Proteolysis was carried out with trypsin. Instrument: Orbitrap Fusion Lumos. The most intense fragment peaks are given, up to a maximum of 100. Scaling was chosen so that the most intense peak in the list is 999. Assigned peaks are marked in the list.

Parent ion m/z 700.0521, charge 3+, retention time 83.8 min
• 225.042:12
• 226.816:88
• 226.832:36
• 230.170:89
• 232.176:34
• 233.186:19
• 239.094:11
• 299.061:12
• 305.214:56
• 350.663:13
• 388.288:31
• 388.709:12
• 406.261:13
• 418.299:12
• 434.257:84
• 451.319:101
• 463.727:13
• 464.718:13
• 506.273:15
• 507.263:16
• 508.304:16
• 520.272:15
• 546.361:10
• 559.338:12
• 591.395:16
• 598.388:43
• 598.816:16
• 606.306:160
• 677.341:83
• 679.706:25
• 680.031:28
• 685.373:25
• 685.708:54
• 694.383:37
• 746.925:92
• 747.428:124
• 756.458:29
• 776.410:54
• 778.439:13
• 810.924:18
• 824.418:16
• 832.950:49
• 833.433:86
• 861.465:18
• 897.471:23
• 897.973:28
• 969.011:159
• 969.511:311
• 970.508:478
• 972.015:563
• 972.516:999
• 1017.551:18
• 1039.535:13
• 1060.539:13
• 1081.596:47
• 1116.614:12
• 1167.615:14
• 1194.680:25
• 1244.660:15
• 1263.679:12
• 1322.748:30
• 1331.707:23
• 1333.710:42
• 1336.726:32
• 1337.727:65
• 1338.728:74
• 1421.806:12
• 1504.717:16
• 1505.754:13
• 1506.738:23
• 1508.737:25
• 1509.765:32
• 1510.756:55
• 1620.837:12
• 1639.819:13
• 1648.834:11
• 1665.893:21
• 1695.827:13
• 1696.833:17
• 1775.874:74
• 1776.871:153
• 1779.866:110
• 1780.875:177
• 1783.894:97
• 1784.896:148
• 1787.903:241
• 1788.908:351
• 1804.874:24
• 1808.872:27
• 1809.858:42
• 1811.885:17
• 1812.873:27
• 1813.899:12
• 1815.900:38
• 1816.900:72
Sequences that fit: no confident match
Observed mass: 2097.134 Da